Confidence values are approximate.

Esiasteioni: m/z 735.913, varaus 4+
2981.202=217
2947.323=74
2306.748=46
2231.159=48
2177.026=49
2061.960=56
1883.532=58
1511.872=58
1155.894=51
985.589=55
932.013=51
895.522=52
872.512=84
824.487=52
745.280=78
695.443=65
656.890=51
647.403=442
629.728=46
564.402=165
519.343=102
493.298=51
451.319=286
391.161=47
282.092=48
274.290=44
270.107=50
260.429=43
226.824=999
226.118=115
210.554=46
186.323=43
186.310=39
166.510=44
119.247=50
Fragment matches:
451.32  y1
564.40  y2
695.44  y3
824.49  y4
895.52  y5
519.34  b2
647.40  b3
872.51  b5
985.59  b6
391.16  internal FEN
Top candidate: [TMTpro]-TLQPQLSQASFENLLAAEMLK[TMTpro] (0.90)
Mods: a TMTpro tag on the N-terminus and a TMTpro tag on K21
Formula: C119[13C]14H220N28[15N]4O39S
Theoretical neutral mass: 2939.6287 Da
Cleavages seen: 9 of 20
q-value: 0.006
Precursor neutral mass: 2939.623 Da
Order not fixed by the main ion series: T1-L2, P4-Q5, S7-A16

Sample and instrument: Cleavage enzyme: trypsin. Instrument for these spectra: Orbitrap Fusion Lumos.